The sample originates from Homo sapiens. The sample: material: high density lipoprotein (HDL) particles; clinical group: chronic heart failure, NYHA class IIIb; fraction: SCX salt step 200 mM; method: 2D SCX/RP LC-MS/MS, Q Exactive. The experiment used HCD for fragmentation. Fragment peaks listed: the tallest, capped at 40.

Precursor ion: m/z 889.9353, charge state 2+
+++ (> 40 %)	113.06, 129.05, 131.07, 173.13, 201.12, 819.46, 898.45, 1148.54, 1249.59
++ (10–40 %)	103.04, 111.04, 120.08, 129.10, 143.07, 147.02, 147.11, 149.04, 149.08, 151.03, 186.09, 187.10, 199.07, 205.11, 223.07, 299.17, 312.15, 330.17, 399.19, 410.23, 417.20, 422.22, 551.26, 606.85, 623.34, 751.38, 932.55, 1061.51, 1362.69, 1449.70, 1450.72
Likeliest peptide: SLESLTSYFSIESSTK
Confidence in the match: confident, 99%
Mods: none | Formula: C78H123N17O30 | Error: -3.4 ppm | Intensity explained: 49% | Cleavages seen: 11 of 15 | Taxon: Homo sapiens | Neutral mass: 1777.856 Da | Residues whose order the peaks leave open: S1-L2, S10-I11, S13-T15
Fragment annotation: {"y1": 147.11, "y4": 422.22, "y5": 551.26, "y7": 751.38, "y8": 898.45, "y9": 1061.51, "y10": 1148.54, "y11": 1249.59, "y12": 1362.69, "y13": 1449.70, "b2": 201.12, "b3": 330.17, "b4": 417.20, "y1-H2O": 129.10, "b3-H2O": 312.15, "b4-H2O": 399.19, "a2": 173.13, "imm F": 120.08}